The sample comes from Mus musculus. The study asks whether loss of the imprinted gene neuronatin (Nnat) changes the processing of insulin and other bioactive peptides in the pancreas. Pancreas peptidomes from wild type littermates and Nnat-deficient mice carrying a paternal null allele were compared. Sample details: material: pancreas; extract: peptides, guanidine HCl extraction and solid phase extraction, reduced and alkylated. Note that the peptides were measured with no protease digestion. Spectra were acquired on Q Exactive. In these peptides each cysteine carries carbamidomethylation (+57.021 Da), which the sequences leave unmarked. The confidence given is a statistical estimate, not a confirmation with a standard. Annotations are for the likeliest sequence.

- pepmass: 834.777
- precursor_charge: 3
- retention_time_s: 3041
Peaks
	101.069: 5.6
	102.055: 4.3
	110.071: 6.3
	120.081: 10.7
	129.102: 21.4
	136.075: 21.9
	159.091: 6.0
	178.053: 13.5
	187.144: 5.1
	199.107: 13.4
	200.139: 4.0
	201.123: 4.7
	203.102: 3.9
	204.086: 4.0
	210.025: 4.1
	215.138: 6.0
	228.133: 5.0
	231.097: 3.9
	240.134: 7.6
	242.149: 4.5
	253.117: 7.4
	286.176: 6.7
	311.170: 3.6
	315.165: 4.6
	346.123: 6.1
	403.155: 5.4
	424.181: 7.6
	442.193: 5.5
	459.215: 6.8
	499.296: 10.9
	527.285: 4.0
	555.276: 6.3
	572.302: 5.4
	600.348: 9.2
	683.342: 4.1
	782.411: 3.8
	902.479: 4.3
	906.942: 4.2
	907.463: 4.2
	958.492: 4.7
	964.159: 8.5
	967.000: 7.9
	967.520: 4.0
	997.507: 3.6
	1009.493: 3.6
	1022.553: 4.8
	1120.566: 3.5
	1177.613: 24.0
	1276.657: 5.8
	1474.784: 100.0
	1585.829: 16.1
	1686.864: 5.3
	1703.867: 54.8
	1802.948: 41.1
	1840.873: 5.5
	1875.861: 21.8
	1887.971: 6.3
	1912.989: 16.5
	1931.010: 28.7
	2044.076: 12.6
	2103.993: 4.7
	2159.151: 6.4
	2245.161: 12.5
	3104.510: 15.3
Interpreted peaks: 499.30 y5, 600.35 y6, 1177.61 y11, 1474.78 y14, 1703.87 y16, 1802.95 y17, 1931.01 y18, 2044.08 y19, 1022.55 y19++, 2245.16 y21, 459.22 b5, 572.30 b6, 228.13 y3-H2O, 1585.83 y15-NH3, 1686.86 y16-NH3, 1912.99 y18-H2O, 240.13 b3-H2O, 442.19 b5-NH3, 555.28 b6-NH3, 683.34 b7-NH3, 782.41 b8-NH3, 1120.57 b21-NH3++, 199.11 int. PT, 201.12 int. SL, 242.15 int. LQ, 315.17 int. LSN, 120.08 imm. F
Peptide: GSLSNLQVTQPTVGMNFKTPRGAV (90%)
Monoisotopic mass: 2501.3060 Da
Explained intensity: 62%
Bond coverage: 9 of 23
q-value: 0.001
Protein match: Small ribosomal subunit protein eS17 (Rps17, P63276)
Location: 112-135
Measured neutral mass: 2501.309 Da
Residues whose order the peaks leave open: G1-L3, S4-N5, T9-Q10, P11-V13, G14-K18, P20-V24